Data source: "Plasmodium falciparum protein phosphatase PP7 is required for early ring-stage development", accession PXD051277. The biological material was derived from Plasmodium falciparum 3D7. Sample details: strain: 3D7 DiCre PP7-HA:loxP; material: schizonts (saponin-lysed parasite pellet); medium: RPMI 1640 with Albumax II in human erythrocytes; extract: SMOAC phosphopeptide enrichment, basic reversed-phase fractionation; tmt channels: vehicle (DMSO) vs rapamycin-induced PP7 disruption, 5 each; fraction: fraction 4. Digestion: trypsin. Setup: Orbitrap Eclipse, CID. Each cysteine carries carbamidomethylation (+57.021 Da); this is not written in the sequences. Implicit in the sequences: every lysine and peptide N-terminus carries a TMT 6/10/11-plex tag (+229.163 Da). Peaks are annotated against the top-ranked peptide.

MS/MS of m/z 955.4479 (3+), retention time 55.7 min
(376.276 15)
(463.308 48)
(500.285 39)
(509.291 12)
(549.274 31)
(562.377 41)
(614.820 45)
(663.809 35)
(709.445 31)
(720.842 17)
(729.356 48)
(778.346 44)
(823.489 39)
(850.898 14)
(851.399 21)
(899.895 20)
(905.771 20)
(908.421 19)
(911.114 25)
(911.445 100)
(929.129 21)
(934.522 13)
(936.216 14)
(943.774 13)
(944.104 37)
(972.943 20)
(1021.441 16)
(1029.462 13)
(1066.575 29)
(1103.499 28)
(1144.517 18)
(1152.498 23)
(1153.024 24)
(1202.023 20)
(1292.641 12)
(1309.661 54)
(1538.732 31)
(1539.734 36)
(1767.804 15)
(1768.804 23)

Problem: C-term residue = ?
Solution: Lysine, symbol K.

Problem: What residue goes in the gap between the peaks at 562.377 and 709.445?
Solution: The residue mass of phenylalanine (F) is 147.068, which matches the gap of 147.068.

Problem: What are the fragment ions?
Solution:
y1	376.276
y2	463.308
b5-H3PO4^2	500.285
b5^2	549.274
y3	562.377
b7-H3PO4^2	614.820
b7^2	663.809
y4	709.445
b9-H3PO4^2	729.356
b9^2	778.346
y5	823.489
b11-H3PO4^2	850.898
b11-H3PO4^2+i	851.399
b11^2	899.895
y6-H2O	934.522
b14-H3PO4^2	1029.462
y7	1066.575
y9-NH3	1292.641
y9	1309.661
y11	1538.732
y11+i	1539.734
y13	1767.804
y13+i	1768.804

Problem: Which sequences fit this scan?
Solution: {"KNS[Phospho]NDNDNDNENENFVSK": 0.99}

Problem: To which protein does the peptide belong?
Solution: U4/U6.U5 tri-snRNP-associated protein 1, putative (PF3D7_0323700, O97303), residues 135 to 152.